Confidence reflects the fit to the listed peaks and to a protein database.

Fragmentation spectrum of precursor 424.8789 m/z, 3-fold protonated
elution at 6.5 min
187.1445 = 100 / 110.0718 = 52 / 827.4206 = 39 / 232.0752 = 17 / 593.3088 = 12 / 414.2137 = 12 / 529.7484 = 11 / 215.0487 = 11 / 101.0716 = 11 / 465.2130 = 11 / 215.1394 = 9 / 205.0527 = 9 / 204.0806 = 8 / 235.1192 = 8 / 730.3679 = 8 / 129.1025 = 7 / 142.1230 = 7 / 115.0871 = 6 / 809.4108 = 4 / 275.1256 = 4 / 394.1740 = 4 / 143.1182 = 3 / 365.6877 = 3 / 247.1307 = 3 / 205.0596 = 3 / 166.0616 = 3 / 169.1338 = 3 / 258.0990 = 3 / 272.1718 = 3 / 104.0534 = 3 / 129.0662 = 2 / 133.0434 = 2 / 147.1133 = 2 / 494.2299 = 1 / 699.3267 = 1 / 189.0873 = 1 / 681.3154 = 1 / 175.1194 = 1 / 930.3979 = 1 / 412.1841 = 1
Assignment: TIAC[+57.0215]PHKGC[+57.0215]TK (confident)
Molecular formula: C52H89N17O16S2 | Monoisotopic mass: 1271.6115 Da | Error: +2.7 ppm | Matched intensity: 79% | Bonds covered: 7 of 10 | Observed mass: 1271.615 Da | Stretches of unproven order: T1-I2, G8-T10
Assigned peaks:
147.1133  y1
465.2130  y4
593.3088  y5
730.3679  y6
365.6877  y6²⁺
827.4206  y7
414.2137  y7²⁺
494.2299  y8²⁺
529.7484  y9²⁺
215.1394  b2
129.1025  y1-H2O
809.4108  y7-H2O
187.1445  a2
204.0806  internal AC[+57.0215]-CO
232.0752  internal AC[+57.0215]
235.1192  internal PH
681.3154  internal PHKGC[+57.0215]T
110.0718  imm(H)
133.0434  imm(C(cam))

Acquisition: The sample is from Homo sapiens. Conditions of this sample: strain: U2OS; material: cells; method: Q Exactive HF; fraction: F2. enzyme=trypsin. The data were collected using HCD fragmentation.